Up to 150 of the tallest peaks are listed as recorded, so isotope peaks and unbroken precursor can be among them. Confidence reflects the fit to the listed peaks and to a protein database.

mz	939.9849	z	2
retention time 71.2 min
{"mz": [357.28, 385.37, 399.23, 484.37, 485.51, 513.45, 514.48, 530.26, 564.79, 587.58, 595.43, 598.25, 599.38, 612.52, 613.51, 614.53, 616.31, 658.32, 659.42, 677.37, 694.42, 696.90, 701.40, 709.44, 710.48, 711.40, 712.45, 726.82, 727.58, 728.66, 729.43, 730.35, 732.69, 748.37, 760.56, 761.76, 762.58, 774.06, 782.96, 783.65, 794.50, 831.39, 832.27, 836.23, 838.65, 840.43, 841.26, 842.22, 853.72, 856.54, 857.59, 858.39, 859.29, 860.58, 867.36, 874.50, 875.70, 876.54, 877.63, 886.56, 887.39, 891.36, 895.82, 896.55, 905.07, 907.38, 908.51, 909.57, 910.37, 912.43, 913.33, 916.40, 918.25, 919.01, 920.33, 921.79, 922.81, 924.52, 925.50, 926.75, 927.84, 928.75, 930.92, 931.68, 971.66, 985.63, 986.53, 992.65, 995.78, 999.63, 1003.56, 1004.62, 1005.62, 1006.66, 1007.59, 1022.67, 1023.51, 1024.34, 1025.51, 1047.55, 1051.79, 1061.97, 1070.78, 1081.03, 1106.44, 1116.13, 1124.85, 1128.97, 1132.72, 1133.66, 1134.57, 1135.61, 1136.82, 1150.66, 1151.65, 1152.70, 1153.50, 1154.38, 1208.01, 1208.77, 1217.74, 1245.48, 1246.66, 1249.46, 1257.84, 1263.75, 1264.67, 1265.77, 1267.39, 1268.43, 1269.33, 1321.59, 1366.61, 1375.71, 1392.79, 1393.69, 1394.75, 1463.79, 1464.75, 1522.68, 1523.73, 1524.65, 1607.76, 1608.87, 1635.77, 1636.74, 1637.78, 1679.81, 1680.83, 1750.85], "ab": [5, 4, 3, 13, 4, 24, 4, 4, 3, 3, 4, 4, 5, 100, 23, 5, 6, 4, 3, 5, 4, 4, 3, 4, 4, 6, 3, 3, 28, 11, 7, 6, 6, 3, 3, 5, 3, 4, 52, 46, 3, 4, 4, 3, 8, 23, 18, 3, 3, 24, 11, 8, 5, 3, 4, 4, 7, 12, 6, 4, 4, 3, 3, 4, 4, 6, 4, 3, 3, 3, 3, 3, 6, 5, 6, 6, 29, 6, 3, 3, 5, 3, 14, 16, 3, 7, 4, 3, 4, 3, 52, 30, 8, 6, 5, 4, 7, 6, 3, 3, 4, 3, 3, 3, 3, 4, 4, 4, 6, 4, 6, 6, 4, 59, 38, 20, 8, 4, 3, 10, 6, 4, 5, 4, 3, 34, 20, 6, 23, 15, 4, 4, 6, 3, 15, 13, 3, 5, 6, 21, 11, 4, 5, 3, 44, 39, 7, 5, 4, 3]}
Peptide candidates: {"AQDTAELFFEDVRLPK": "99%"}
Chemical formula: C85H131N21O27
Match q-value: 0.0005
Residues the ladder does not order: A1-Q2, P15-K16
Assignments:
612.52,y(5)
1150.66,y(9)
782.96,y(13)(2+)
1003.56,y(8)
1635.77,b(14)
1636.74,b(14) isotope
1151.65,y(9) isotope
1263.75,y(10)
1004.62,y(8) isotope
727.58,y(6)
856.54,y(7)
513.45,y(4)
613.51,y(5) isotope
1267.39,b(11)
840.43,y(14)(2+)
1522.68,b(13)
1264.67,y(10) isotope
1392.79,y(11)
1268.43,b(11) isotope
930.92,precursor-H2O(2+)
1393.69,y(11) isotope
876.54,b(8)
857.59,y(7) isotope
728.66,y(6) isotope
1523.73,b(13) isotope
985.63,y(8)-H2O
1023.51,b(9)
1132.72,y(9)-H2O
1135.61,b(10)-NH3
616.31,b(6)
877.63,b(8) isotope
1366.61,b(12)
1134.57,b(10)-H2O
1464.75,y(12) isotope
711.40,b(7)-H2O
1679.81,y(14)
599.38,b(6)-NH3
1463.79,y(12)
357.28,y(3)
595.43,y(5)-NH3
1680.83,y(14) isotope
514.48,y(4) isotope
710.48,y(6)-NH3
598.25,b(6)-H2O
709.44,y(6)-H2O
701.40,a(7)
399.23,b(4)-NH3

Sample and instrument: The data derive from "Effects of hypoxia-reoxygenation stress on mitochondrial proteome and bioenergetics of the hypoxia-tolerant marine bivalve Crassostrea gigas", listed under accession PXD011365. Taxon: Magallana gigas. Experimental condition: material: gill mitochondria. The protein sample was treated with trypsin for digestion. Fragmentation technique: CID. Fragments were measured at unit resolution, so match them within 0.5 m/z.